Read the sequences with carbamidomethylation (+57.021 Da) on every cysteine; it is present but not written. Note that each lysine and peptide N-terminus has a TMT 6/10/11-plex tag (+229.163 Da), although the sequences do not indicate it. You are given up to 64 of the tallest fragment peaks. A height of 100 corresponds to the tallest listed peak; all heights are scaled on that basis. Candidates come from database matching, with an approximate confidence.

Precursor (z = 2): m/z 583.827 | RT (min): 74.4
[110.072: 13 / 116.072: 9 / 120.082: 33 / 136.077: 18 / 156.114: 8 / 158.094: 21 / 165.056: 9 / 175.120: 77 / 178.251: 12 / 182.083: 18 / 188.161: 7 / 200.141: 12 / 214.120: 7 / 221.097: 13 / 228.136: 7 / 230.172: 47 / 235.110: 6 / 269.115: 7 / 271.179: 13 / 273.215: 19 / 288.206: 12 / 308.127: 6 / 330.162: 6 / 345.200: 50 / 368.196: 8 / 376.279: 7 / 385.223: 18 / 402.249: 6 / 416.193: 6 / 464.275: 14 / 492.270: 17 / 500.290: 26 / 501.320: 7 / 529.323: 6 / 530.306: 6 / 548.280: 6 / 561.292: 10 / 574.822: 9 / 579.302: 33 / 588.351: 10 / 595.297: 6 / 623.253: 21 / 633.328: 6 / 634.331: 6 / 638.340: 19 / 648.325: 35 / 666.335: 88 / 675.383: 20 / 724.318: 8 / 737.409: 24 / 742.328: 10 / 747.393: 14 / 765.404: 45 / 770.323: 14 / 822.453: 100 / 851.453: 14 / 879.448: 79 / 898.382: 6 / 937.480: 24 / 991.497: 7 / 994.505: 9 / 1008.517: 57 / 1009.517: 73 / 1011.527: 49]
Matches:
1. DFSSVNIR, firm, 99%
Chemical formula: C48[13C]4H84N13[15N]O16
Matched intensity: 63%
Bonds covered: 7 of 7
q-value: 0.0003
Ions assigned:
  175.12 y1
  288.21 y2
  402.25 y3
  501.32 y4
  588.35 y5
  675.38 y6
  822.45 y7
  345.20 b1
  492.27 b2
  579.30 b3
  666.34 b4
  765.40 b5
  879.45 b6
  158.09 y1-NH3
  271.18 y2-NH3
  385.22 y3-NH3
  561.29 b3-H2O
  648.33 b4-H2O
  747.39 b5-H2O
  464.28 a2
  638.34 a4
  737.41 a5
  851.45 a6
  574.82 precursor-H2O 2+
  200.14 int NI-CO
  214.12 int VN
  228.14 int NI
  235.11 int FS
  120.08 Imm-F
  230.17 whole tag

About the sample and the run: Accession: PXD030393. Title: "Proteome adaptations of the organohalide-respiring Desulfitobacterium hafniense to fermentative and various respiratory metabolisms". The sample analysed here came from Desulfitobacterium hafniense DCB-2. Experimental condition: strain: DCB-2; material: cells; extract: OFF-Gel peptide fraction; fraction: 04. The digesting enzyme was trypsin. Precursors were fragmented using HCD; instrument: Orbitrap Fusion Lumos.